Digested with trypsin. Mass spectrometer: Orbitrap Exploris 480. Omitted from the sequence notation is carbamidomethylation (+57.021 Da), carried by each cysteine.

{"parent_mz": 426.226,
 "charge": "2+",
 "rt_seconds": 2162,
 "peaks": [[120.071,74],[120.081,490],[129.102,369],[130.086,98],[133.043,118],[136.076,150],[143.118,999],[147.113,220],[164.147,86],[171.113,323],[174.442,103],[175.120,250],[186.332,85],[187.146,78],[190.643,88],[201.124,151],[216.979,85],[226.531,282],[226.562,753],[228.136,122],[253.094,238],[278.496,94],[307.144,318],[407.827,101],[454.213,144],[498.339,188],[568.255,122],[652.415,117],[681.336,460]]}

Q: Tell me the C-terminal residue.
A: The residue is lysine (K).

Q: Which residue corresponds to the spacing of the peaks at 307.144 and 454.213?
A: The two peaks differ by 147.069; this matches phenylalanine (F), residue mass 147.068.

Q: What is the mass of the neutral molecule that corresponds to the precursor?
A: 850.437 Da. Working: subtract the proton mass 1.00728 from the m/z, then multiply by 2.

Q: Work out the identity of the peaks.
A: y1 +K 147.113, y2 +C 307.144, y3 +F 454.213, y4 +N 568.255, y5 +L 681.336, b2 +AV 171.113, y1-H2O 129.102, y1-NH3 130.086, a2 143.118, internal-LN 228.136, immonium F 120.081, immonium C(cam) 133.043

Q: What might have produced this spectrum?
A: AVLNFCK, probability 99%

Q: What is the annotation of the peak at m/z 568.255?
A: m/z: 568.255 | Ion: y4 | Description: the last 4 residues (NFCK), charge 1+

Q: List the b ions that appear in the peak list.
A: b2.

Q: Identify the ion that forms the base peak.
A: Assignment for m/z 143.118: a2, i.e. the first 2 residues (AV), charge 1+, minus CO.